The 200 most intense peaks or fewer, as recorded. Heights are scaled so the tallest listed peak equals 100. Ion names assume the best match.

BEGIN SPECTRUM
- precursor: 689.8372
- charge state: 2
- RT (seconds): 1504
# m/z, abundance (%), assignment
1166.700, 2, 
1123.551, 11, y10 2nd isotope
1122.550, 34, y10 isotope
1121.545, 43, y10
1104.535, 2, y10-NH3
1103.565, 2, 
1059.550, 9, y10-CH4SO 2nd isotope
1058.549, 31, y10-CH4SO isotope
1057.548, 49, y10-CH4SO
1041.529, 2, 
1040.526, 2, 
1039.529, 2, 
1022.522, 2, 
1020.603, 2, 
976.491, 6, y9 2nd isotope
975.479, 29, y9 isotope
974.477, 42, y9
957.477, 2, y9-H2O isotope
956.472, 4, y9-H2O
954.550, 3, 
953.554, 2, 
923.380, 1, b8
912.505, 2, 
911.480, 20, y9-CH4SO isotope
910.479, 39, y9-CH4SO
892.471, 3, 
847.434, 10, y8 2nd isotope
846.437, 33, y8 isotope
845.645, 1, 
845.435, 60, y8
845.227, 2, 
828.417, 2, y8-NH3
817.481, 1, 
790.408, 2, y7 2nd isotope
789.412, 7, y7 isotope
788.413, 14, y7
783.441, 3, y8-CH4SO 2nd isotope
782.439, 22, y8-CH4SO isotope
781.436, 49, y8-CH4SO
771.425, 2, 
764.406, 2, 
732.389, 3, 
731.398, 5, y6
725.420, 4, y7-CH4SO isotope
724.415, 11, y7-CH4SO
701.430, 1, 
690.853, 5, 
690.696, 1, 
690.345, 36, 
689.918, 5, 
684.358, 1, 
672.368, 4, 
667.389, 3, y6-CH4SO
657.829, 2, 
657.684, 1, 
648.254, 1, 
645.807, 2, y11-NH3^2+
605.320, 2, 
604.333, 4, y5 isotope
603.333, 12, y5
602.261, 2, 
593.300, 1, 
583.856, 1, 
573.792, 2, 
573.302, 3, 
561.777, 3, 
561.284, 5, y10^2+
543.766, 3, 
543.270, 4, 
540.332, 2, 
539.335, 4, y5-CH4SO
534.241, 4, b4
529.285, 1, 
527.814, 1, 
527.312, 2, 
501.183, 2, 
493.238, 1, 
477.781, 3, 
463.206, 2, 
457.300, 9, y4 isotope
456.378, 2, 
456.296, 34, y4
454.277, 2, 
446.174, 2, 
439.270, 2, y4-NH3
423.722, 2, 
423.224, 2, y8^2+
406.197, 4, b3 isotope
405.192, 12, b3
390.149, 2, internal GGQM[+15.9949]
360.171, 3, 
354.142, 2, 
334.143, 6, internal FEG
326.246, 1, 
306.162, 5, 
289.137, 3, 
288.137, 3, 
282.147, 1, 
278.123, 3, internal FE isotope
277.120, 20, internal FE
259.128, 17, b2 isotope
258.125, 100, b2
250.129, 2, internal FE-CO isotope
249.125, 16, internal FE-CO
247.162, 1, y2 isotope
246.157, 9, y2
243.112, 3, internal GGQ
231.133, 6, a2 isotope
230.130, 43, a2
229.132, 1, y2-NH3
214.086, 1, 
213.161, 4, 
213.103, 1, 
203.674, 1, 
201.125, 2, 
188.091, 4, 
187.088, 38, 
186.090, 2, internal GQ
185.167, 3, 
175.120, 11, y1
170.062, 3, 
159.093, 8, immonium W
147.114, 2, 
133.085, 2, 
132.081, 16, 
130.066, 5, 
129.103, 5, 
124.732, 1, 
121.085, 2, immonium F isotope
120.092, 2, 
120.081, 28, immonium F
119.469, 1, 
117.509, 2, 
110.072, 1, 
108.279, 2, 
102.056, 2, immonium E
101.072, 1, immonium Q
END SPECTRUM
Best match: AWFEGGQM[+15.9949]PIAR
Match probability: 0.99
Elemental formula: C62H91N17O17S; Monoisotopic mass: 1377.6500 Da; Precursor mass error: +7.2 ppm; Protein: Large ribosomal subunit protein uL15 (rplO, A0A4P6HP19); Location: 48-59; Precursor neutral mass: 1377.660 Da

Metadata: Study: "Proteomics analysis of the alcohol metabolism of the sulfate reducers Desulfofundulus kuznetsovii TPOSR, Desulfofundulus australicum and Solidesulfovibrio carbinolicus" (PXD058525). Recorded for this sample: material: cells; genotype: wild type; treatment: electron donor: ethanol; dose: 20 mM; medium: sulfate basal medium with cobalt and vitamin B12; time: mid-exponential phase. Peptides were generated by digestion with trypsin. Note that the data were acquired on Orbitrap Exploris 480 with HCD fragmentation.